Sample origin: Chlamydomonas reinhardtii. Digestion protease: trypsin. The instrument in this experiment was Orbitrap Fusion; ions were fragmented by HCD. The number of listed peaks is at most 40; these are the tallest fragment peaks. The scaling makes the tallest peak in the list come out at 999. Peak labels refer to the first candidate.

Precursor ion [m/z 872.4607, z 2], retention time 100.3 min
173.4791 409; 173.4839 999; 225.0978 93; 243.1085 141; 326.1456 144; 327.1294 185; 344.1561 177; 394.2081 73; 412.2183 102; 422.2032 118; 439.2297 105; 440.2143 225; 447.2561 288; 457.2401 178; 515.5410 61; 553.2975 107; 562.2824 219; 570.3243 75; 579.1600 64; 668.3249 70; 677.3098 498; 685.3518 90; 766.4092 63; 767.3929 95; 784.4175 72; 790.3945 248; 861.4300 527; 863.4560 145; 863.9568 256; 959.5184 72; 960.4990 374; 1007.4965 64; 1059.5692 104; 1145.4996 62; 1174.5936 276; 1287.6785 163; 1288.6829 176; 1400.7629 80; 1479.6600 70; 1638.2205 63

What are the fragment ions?
447.2561 [y5], 562.2824 [y6], 677.3098 [y7], 790.3945 [y8], 861.4300 [y9], 960.4990 [y10], 1059.5692 [y11], 1174.5936 [y12], 1287.6785 [y13], 1400.7629 [y14], 243.1085 [b2], 344.1561 [b3], 457.2401 [b4], 570.3243 [b5], 685.3518 [b6], 784.4175 [b7], 225.0978 [b2-H2O], 326.1456 [b3-H2O], 327.1294 [b3-NH3], 439.2297 [b4-H2O], 440.2143 [b4-NH3], 553.2975 [b5-NH3], 668.3249 [b6-NH3], 766.4092 [b7-H2O], 767.3929 [b7-NH3], 863.4560 [parent-H2O^2], 863.9568 [parent-H2O^2+i], 1288.6829 [y13+i]

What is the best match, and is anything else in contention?
QNTLLDVVAIN(deam)DSGGVK, firm